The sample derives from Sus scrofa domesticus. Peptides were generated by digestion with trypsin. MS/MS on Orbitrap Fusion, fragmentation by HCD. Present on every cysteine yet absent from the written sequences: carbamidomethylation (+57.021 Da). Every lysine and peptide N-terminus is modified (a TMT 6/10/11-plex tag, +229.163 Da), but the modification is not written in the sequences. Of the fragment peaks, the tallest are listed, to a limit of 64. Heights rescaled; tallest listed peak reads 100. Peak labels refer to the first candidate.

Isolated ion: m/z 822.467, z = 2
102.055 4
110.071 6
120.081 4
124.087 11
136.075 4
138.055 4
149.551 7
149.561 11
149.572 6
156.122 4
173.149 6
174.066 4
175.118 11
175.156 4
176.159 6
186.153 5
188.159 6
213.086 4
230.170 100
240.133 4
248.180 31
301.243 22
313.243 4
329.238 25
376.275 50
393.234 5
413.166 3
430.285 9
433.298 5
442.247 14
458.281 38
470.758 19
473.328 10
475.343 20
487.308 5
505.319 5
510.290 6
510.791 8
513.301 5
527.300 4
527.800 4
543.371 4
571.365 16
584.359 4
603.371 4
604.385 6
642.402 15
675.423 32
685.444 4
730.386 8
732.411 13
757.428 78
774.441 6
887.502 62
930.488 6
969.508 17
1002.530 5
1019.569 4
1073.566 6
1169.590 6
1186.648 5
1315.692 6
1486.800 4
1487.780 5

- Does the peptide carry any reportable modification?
  No modification to report.

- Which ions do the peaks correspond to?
  376.275 y1+
475.343 y2+
604.385 y3+
675.423 y4+
887.502 y6+
1002.530 y7+
1073.566 y8+
1186.648 y9+
1315.692 y10+
329.238 b1+
458.281 b2+
571.365 b3+
642.402 b4+
757.428 b5+
969.508 b7+
1169.590 b9+
301.243 a1+
430.285 a2+
543.371 a3+
213.086 DP internal
413.166 PDAE internal
102.055 E immonium
230.170 cleaved tag

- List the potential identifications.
  VELADPDAEVK (confidence 0.99)

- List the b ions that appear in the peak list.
  b1, b2, b3, b4, b5, b7 and b9.

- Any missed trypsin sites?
  Missed cleavages: none.

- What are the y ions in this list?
  y1, y2, y3, y4, y6, y7, y8, y9 and y10.

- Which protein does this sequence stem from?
  Myosin-binding protein C, cardiac-type (A0A8D1JYK6), residues 453 to 463 (shared; other genes: 27).